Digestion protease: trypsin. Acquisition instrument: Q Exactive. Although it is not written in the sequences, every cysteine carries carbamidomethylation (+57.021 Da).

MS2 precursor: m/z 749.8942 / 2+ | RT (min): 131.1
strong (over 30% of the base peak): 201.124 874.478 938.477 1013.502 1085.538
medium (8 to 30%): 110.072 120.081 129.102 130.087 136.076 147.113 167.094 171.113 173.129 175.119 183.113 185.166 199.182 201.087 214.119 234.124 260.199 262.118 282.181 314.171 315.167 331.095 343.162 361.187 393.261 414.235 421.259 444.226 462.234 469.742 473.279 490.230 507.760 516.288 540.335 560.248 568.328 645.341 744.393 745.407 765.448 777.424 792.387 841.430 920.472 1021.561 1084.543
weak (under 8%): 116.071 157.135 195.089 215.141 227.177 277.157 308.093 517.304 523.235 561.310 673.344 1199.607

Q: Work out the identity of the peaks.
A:
y1 +K 147.113
y4 +HEM(+15.99) 560.248
y5 +I 673.344
y7 +PA 841.430
y8 +P 938.477
y8²⁺ 469.742
y9 +F 1085.538
y10 +N 1199.607
b2 +VT 201.124
b4 +VN 414.235
b5 +F 561.310
y1-H2O 129.102
y1-NH3 130.087
y7-CH4SO 777.424
y8-CH4SO 874.478
y8-H2O 920.472
b2-H2O 183.113
b3-H2O 282.181
a2 173.129
internal-TVN 315.167
internal-VNF 361.187
internal-TVNF 462.234
internal-PPAIHE 645.341
immonium H 110.072
immonium F 120.081

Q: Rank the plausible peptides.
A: VTVNFPPAIHEM(+15.99)K (highly likely, 90%)

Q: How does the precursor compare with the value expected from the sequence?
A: theoretical_mz=749.8898; error=+5.9 ppm.

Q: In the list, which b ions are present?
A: b2, b4 and b5.

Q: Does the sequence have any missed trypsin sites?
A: Count: 0.